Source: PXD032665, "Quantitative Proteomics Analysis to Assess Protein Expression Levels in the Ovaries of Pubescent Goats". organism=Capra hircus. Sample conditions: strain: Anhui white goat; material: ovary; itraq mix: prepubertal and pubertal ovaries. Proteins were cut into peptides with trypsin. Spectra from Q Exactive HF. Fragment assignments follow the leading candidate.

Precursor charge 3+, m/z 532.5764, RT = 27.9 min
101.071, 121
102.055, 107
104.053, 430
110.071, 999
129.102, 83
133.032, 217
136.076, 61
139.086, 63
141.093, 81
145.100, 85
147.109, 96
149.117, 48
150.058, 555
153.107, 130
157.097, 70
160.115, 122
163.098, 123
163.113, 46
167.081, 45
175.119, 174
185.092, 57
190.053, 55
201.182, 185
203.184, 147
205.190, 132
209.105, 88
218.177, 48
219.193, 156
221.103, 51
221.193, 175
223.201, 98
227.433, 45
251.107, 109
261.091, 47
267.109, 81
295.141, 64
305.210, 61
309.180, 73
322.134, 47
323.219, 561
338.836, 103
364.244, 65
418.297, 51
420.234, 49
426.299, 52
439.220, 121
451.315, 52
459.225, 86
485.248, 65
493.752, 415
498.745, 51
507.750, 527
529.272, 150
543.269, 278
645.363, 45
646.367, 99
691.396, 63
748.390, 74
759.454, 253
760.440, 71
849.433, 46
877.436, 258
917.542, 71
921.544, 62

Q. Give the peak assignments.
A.
| m/z | ion |
|---|---|
| 101.071 | imm. Q |
| 102.055 | imm. E |
| 104.053 | imm. M |
| 110.071 | imm. H |
| 150.058 | y1 |
| 251.107 | y2 |
| 305.210 | cleaved tag |
| 498.745 | b6-H2O^2+ |
| 507.750 | b6^2+ |
| 543.269 | b7^2+ |
| 748.390 | b4 |
| 877.436 | b5 |

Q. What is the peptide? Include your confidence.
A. [iTRAQ8plex]-PSQMEHAMETM - 0.99

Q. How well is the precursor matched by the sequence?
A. The m/z calculates to 532.5772, so the error is -1.4 ppm.

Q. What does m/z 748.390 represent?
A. m/z 748.390 = b4; the first 4 residues (PSQM), charge 1+.

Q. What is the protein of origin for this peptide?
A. Protein S100-A10 (A0A8C2QSK3), residues 2 to 12; it is shared, with other genes numbering 1.

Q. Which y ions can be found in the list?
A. y1 and y2.